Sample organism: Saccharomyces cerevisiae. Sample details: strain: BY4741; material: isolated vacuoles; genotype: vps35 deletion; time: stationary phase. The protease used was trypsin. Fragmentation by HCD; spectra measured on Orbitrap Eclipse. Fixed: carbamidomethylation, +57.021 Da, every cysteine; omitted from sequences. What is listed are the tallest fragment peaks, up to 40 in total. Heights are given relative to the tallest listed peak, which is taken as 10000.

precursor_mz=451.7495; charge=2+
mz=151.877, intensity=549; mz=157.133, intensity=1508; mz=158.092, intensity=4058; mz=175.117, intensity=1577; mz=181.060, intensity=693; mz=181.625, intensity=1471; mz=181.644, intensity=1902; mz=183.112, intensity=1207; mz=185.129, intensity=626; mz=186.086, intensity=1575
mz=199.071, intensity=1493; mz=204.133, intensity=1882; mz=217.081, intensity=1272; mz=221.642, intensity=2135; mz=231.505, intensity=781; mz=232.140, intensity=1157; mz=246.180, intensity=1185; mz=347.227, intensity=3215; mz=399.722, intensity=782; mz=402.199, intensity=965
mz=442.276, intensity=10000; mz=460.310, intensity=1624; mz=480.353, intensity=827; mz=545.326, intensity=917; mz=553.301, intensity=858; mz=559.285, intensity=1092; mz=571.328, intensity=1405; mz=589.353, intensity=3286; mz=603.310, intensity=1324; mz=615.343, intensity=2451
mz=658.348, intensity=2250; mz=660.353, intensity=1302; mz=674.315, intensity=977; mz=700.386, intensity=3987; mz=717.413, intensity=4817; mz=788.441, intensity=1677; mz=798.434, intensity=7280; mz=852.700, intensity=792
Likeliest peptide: NAQEITVK, firm
Modified residues: none; Precursor mass error: -2.7 ppm; Matched intensity: 33%; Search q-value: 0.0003; Protein match: Cell division control protein 1 (CDC1, P40986); Observed mass: 901.484 Da
Fragment ions: 246.18 y2 | 347.23 y3 | 460.31 y4 | 589.35 y5 | 717.41 y6 | 788.44 y7 | 186.09 b2 | 700.39 y6-17 | 158.09 a2